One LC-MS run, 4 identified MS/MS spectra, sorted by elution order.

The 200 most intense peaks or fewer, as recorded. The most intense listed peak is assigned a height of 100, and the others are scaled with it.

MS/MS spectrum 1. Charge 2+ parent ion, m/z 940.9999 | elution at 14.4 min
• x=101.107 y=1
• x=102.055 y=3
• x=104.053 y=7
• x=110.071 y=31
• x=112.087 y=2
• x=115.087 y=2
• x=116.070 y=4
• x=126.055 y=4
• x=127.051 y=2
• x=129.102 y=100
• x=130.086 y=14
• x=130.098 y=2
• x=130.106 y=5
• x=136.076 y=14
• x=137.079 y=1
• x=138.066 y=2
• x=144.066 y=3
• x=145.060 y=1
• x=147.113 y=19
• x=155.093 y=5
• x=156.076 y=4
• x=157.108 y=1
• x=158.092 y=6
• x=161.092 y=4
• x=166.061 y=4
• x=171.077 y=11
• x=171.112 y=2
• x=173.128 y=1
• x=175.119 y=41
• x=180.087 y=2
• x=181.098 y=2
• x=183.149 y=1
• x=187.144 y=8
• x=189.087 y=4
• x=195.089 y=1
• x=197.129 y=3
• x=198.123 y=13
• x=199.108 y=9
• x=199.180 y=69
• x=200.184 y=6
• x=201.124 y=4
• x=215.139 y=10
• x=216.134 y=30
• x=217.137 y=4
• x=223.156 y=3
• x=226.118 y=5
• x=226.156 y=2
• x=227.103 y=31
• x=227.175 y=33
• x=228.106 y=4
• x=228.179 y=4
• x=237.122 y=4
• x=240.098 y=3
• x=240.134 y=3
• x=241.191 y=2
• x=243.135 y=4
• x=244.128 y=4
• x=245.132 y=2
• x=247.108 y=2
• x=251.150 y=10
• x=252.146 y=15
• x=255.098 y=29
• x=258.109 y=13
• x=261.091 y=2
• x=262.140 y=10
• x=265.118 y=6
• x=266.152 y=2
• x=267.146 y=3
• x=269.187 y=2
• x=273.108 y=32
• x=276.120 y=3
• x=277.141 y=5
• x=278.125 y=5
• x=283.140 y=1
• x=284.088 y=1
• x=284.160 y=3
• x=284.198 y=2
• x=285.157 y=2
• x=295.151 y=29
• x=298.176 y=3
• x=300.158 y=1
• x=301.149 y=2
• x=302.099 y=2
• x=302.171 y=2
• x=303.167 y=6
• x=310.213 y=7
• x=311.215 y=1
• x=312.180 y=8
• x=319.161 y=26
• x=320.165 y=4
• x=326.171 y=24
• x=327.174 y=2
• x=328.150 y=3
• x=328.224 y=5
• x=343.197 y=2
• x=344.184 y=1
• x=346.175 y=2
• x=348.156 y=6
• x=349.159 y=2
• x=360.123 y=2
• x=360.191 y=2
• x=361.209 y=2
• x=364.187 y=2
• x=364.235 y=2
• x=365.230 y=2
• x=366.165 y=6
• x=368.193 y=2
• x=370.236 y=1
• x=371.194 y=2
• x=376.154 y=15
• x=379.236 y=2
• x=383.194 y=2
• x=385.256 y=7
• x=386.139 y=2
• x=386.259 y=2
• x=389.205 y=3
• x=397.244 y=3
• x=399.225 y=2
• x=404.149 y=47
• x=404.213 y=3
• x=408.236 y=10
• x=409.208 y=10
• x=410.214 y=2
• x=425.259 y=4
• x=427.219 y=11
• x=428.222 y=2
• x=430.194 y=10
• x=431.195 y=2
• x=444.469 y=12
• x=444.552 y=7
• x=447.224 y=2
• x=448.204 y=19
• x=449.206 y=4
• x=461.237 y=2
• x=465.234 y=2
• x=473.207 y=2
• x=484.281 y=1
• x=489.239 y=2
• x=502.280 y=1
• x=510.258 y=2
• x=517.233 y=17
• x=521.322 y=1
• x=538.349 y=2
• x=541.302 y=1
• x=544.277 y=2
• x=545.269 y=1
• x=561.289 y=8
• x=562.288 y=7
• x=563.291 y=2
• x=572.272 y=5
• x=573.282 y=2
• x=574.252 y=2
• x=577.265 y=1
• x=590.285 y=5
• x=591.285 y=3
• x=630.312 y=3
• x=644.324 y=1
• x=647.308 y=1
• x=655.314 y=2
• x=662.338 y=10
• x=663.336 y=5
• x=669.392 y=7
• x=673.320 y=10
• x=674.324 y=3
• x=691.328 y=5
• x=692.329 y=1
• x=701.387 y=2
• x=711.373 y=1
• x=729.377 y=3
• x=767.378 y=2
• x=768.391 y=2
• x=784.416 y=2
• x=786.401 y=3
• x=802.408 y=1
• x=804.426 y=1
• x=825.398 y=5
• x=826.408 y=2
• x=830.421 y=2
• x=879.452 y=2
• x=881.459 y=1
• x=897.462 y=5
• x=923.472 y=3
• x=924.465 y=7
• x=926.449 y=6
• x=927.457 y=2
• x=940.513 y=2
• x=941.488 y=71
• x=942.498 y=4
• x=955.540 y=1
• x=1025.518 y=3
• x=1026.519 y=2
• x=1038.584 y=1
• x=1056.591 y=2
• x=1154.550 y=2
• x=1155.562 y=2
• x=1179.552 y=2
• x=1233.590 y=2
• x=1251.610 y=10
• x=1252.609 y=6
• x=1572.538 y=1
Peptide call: LITSSKPEVTYTIEGDK
Reliability: 99%
Elemental formula: C83H137N19O30
Share of listed intensity explained: 41%
Backbone bonds with an ion: 13 of 16
Explained peaks: 147.11 is y1; 262.14 is y2; 319.16 is y3; 448.20 is y4; 561.29 is y5; 662.34 is y6; 825.40 is y7; 926.45 is y8; 1025.52 is y9; 1154.55 is y10; 1251.61 is y11; 227.18 is b2; 328.22 is b3; 955.54 is b9; 1056.59 is b10; 129.10 is y1-H2O; 130.09 is y1-NH3; 244.13 is y2-H2O; 301.15 is y3-H2O; 430.19 is y4-H2O; 644.32 is y6-H2O; 1233.59 is y11-H2O; 768.39 is y14-H2O^2; 310.21 is b3-H2O; 397.24 is b4-H2O; 484.28 is b5-H2O; 1038.58 is b10-H2O; 199.18 is a2; 258.11 is TSS-H2O internal; 276.12 is TSS internal; 284.09 is EGD-H2O internal; 284.16 is ITS-H2O internal; 285.16 is SSK-H2O internal; 300.16 is IEG internal; 302.10 is EGD internal; 302.17 is ITS internal; 303.17 is SSK internal; 326.17 is PEV internal; 344.18 is TIE internal; 346.18 is VTY-H2O internal; 348.16 is TYT-H2O internal; 364.19 is VTY internal; 366.17 is TYT internal; 389.21 is ITSS internal; 404.21 is TSSK internal; 427.22 is PEVT internal; 465.23 is VTYT internal; 590.29 is PEVTY internal; 691.33 is PEVTYT internal; 101.11 is imm(K); 102.06 is imm(E); 136.08 is imm(Y); 130.11 is y1-H2O isotope; 137.08 is imm(Y) isotope; 200.18 is a2 isotope; 228.18 is b2 isotope; 311.22 is b3-H2O isotope; 320.17 is y3 isotope; 327.17 is PEV internal isotope; 349.16 is TYT-H2O internal isotope; 428.22 is PEVT internal isotope; 431.20 is y4-H2O isotope; 449.21 is y4 isotope; 591.29 is PEVTY internal isotope; 663.34 is y6 isotope; 692.33 is PEVTYT internal isotope; 826.41 is y7 isotope; 927.46 is y8 isotope; 1026.52 is y9 isotope; 1155.56 is y10 isotope; 1252.61 is y11 isotope

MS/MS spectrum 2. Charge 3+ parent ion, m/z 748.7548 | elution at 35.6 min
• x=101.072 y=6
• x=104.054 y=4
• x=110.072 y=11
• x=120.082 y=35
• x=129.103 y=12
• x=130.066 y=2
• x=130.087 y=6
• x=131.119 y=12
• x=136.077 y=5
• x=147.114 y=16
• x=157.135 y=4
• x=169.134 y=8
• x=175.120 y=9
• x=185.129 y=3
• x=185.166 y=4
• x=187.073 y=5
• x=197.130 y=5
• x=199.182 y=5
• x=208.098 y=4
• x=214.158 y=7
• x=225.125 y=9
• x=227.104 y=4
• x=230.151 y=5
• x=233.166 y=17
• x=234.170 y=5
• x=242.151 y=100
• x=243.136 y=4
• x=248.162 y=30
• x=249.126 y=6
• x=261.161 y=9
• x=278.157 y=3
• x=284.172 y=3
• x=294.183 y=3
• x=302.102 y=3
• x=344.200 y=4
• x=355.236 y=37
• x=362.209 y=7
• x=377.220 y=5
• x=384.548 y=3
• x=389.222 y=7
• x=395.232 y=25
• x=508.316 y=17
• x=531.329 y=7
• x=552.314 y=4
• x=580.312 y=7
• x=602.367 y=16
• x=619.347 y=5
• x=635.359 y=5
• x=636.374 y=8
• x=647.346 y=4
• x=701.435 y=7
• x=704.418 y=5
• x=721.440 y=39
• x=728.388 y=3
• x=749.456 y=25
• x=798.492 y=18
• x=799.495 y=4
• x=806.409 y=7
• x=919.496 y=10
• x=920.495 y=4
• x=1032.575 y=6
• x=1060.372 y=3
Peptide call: LLSEHPELLLADDPVATAALR
Reliability: 90%
Elemental formula: C100H166N26O32
Share of listed intensity explained: 17%
Backbone bonds with an ion: 9 of 20
Explained peaks: 175.12 is y1; 531.33 is y5; 602.37 is y6; 701.44 is y7; 798.49 is y8; 580.31 is b5; 806.41 is b7; 919.50 is b8; 1032.58 is b9; 199.18 is a2; 552.31 is a5; 110.07 is imm(H); 799.50 is y8 isotope; 920.50 is b8 isotope

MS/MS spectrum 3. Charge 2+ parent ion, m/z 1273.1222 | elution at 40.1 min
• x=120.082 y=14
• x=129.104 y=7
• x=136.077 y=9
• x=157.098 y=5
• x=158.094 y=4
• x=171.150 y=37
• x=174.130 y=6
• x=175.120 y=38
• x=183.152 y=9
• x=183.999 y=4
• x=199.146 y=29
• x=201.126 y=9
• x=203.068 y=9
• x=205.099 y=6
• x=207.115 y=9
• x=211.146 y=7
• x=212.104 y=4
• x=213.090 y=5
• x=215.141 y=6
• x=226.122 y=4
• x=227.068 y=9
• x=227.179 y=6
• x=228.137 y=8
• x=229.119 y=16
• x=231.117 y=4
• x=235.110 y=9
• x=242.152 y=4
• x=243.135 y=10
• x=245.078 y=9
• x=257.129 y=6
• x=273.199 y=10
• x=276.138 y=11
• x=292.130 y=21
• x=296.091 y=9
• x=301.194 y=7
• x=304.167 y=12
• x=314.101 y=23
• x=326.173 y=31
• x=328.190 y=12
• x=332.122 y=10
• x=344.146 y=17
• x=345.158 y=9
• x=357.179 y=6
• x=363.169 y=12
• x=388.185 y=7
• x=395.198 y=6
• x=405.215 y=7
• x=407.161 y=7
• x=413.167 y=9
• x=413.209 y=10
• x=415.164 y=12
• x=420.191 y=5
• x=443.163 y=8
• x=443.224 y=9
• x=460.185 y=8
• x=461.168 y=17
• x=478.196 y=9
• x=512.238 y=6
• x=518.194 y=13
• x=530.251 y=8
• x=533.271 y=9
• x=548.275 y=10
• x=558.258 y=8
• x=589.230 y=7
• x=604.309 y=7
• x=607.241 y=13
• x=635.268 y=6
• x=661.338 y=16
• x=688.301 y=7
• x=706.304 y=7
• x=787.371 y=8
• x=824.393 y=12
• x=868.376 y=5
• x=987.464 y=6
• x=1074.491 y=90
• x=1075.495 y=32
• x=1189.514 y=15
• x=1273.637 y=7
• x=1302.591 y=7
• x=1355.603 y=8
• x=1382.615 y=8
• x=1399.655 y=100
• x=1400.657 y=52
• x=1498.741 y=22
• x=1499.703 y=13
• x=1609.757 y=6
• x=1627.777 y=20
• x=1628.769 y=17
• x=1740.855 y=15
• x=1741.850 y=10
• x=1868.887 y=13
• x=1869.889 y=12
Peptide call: VVEDSFGAIEVPLDSYYGAQTER
Reliability: 99%
Elemental formula: C113H169N27O40
Share of listed intensity explained: 75%
Backbone bonds with an ion: 20 of 22
Explained peaks: 175.12 is y1; 304.17 is y2; 405.22 is y3; 533.27 is y4; 604.31 is y5; 661.34 is y6; 824.39 is y7; 987.46 is y8; 1074.49 is y9; 1189.51 is y10; 1302.59 is y11; 1399.66 is y12; 1498.74 is y13; 1627.78 is y14; 1740.86 is y15; 1868.89 is y17; 199.15 is b2; 328.19 is b3; 443.22 is b4; 530.25 is b5; 158.09 is y1-NH3; 388.19 is y3-NH3; 1382.62 is y12-NH3; 1609.76 is y14-H2O; 512.24 is b5-H2O; 787.37 is b8-H2O; 171.15 is a2; 183.15 is PL-CO internal; 201.13 is VE-CO internal; 203.07 is DS internal; 205.10 is FG internal; 207.12 is SF-CO internal; 211.15 is PL internal; 215.14 is IE-CO internal; 227.07 is ED-H2O internal; 229.12 is VE internal; 235.11 is SF internal; 242.15 is GAI internal; 243.14 is IE internal; 245.08 is ED internal; 257.13 is GAQ internal; 276.14 is FGA internal; 292.13 is SFG internal; 326.17 is EVP internal; 344.15 is VED internal; 363.17 is SFGA internal; 407.16 is DSFG internal; 413.21 is PLDS internal; 420.19 is YGAQ internal; 120.08 is imm(F); 136.08 is imm(Y); 1075.50 is y9 isotope; 1400.66 is y12 isotope; 1628.77 is y14 isotope; 1741.85 is y15 isotope; 1869.89 is y17 isotope

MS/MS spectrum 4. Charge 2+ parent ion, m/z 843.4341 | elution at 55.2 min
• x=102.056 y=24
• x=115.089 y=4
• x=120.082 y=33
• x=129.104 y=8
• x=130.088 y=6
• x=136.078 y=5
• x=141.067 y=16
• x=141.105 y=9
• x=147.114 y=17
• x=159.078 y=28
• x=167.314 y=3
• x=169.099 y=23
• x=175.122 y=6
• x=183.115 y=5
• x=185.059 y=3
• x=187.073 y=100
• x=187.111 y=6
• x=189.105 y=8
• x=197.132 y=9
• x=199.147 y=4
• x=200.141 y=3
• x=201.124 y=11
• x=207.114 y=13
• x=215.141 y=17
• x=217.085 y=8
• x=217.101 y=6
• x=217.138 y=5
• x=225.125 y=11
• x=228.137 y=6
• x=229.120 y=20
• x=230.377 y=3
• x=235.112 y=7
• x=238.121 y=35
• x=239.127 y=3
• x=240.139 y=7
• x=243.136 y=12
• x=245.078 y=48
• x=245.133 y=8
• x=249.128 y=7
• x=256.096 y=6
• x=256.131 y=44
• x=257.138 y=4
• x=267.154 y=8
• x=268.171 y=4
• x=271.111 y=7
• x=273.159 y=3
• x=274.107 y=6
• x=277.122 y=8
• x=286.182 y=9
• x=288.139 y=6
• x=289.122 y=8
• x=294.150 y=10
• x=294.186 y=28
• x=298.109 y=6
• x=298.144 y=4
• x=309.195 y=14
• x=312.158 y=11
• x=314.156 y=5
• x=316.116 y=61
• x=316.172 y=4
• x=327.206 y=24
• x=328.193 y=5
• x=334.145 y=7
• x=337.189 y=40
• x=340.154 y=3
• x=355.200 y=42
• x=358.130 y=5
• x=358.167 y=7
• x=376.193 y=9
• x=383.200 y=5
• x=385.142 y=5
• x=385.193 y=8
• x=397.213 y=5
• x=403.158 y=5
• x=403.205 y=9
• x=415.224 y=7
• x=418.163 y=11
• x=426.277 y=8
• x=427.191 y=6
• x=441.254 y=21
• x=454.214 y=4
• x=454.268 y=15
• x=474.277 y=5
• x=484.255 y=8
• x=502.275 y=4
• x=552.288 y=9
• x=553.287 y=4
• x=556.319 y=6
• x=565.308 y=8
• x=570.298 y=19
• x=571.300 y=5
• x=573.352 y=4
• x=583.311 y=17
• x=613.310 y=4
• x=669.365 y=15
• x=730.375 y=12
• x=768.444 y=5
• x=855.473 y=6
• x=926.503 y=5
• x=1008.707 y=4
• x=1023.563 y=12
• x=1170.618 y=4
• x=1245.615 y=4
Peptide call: ADELSFPASVVEFFK
Reliability: 99%
Elemental formula: C80H116N16O24
Share of listed intensity explained: 50%
Backbone bonds with an ion: 12 of 14
Explained peaks: 147.11 is y1; 294.19 is y2; 441.25 is y3; 570.30 is y4; 669.37 is y5; 768.44 is y6; 855.47 is y7; 926.50 is y8; 1023.56 is y9; 1170.62 is y10; 187.07 is b2; 316.12 is b3; 1245.62 is b12; 129.10 is y1-H2O; 130.09 is y1-NH3; 552.29 is y4-H2O; 298.11 is b3-H2O; 159.08 is a2; 238.12 is PAS-H2O internal; 256.13 is PAS internal; 340.15 is DEL-H2O internal; 355.20 is PASV internal; 358.17 is DEL internal; 376.19 is VEF internal; 403.21 is SFPA internal; 415.22 is SVVE internal; 454.27 is PASVV internal; 583.31 is PASVVE internal; 102.06 is imm(E); 120.08 is imm(F); 239.13 is PAS-H2O internal isotope; 553.29 is y4-H2O isotope; 571.30 is y4 isotope

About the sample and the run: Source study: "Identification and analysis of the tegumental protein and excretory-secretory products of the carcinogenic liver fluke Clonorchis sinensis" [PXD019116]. Species in the dataset: Rattus norvegicus and Clonorchis sinensis. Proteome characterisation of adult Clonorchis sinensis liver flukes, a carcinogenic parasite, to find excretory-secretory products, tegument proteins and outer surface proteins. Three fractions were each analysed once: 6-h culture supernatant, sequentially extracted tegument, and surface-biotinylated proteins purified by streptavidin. The sample: time: adult stage. The enzyme used for digestion was trypsin. For these measurements the instrument was LTQ Orbitrap Elite.